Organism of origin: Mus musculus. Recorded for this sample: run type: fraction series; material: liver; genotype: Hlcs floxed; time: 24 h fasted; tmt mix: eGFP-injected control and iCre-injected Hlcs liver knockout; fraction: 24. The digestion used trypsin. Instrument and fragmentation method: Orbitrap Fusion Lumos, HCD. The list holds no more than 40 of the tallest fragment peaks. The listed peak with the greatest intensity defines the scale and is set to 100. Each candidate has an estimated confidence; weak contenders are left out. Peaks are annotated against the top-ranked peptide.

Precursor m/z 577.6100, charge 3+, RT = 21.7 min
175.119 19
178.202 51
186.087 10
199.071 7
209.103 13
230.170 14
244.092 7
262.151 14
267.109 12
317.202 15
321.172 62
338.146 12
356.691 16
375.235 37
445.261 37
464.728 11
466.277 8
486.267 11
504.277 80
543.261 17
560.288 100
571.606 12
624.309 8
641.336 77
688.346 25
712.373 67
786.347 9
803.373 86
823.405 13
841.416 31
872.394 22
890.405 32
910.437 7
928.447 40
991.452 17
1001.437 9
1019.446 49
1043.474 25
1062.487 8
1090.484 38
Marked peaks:
m/z 560.29: b3
m/z 803.37: b5
m/z 504.28: y4
m/z 641.34: y5
m/z 712.37: y6
m/z 321.17: y5²⁺
m/z 1019.45: b7
m/z 928.45: y8
m/z 1090.48: b8
m/z 375.24: y3
m/z 445.26: b2
m/z 890.41: b6
m/z 841.42: y7
m/z 1043.47: y9
m/z 688.35: b4
m/z 872.39: b6-H2O
m/z 175.12: y1
m/z 543.26: b3-NH3
m/z 991.45: a7
m/z 356.69: y6²⁺
m/z 317.20: b1
m/z 230.17: intact tag
m/z 262.15: y2
m/z 209.10: internal AH
m/z 823.41: y7-H2O
m/z 267.11: internal HE
m/z 338.15: internal EAH
m/z 571.61: precursor-H2O³⁺
m/z 464.73: y8²⁺
m/z 486.27: y4-H2O
m/z 786.35: b5-NH3
m/z 1001.44: b7-H2O
m/z 624.31: y5-NH3
m/z 1062.49: a8
m/z 910.44: y8-H2O
m/z 244.09: internal QD
Peptide call: (tmt)-SQDQDSEAHELSR
Chance of being right: 99%
Modifications: a TMT 6/10/11-plex tag on the N-terminus | Elemental formula: C66[13C]4H112N21[15N]O29 | Calculated mass: 1729.8070 Da | Precursor mass error: +0.7 ppm | Neutral mass: 1729.808 Da | Residues whose order the peaks leave open: none